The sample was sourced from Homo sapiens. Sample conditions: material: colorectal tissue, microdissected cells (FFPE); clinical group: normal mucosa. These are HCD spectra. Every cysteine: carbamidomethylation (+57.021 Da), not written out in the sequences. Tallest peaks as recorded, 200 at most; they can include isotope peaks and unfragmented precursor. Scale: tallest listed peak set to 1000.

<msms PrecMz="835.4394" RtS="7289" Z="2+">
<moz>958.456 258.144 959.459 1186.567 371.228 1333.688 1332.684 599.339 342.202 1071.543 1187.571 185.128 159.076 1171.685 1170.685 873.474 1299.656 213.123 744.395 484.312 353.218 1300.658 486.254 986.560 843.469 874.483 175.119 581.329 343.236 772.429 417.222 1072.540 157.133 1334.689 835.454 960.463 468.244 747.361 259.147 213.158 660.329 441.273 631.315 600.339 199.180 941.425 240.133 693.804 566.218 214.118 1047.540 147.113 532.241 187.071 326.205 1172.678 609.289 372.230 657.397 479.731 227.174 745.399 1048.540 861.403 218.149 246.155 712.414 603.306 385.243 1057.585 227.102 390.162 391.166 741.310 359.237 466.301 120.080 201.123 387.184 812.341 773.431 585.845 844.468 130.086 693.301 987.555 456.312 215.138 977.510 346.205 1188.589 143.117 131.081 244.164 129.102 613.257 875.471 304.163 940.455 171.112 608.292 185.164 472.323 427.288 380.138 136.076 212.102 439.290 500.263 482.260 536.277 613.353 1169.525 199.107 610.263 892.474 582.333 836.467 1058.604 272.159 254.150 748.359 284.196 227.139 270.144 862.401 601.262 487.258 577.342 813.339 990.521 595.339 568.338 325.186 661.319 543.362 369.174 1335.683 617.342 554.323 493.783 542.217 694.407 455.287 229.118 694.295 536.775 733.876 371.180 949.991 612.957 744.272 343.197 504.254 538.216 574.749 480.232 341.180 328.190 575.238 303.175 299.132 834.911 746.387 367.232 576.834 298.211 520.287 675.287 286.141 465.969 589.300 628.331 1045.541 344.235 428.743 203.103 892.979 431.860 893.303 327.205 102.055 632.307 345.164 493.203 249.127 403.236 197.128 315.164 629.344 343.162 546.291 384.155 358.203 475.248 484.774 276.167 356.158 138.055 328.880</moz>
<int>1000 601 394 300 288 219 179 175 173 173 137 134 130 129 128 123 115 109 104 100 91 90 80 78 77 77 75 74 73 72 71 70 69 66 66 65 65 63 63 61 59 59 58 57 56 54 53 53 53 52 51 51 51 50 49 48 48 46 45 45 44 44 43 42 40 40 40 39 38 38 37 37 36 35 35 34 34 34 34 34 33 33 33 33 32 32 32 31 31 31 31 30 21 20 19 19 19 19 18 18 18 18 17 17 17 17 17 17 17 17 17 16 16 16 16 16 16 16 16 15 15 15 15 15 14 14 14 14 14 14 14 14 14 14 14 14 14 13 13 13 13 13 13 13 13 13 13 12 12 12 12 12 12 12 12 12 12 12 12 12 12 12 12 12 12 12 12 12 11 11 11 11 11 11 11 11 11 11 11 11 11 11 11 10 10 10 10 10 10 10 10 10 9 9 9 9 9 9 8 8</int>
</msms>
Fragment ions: 958.456 y10, 258.144 b3, 959.459 y10 13C, 1186.567 y12, 371.228 b4, 599.339 b6, 342.202 LLD internal, 1071.543 y11, 1187.571 y12 13C, 159.076 b2, 1299.656 y13, 484.312 b5, 353.218 b4-H2O, 1300.658 y13 13C, 581.329 b6-H2O, 1072.540 y11 13C, 960.463 y10 13C2, 747.361 y8, 259.147 b3 13C, 213.158 VL internal, 660.329 y7, 441.273 VLLD internal, 600.339 b6 13C, 199.180 LL-CO internal, 941.425 y10-NH3, 240.133 b3-H2O, 147.113 y1, 187.071 GE internal, 372.230 b4 13C, 479.731 y10++, 227.174 LL internal, 861.403 y9, 218.149 y2, 603.306 y6, 466.301 b5-H2O, 201.123 y2-NH3, 130.086 y1-NH3, 346.205 y3, 143.117 AV-CO internal, 131.081 a2, 129.102 y1-H2O, 171.112 AV internal, 185.164 VL-CO internal, 212.102 PN internal, 536.277 y11++, 582.333 b6-H2O 13C, 748.359 y8 13C, 284.196 AVL internal, 862.401 y9 13C, 325.186 LPN internal, 542.217 PNSGGE internal, 694.407 b7-H2O, 455.287 LLDL internal, 229.118 LD internal, 536.775 y11++ 13C, 480.232 y10++ 13C, 299.132 PNS internal, 102.055 Imm-E, 546.291 y5, 356.158 PNSG internal
Leading candidate: SAVLLDLPNSGGEAQAK
Confidence in the match: 99%
Other candidates: nothing close
Formula: C71H120N20O26; Error: -2.4 ppm; Source protein: 3-hydroxyacyl-CoA dehydrogenase type-2 (HSD17B10, Q99714); Residues: 36-52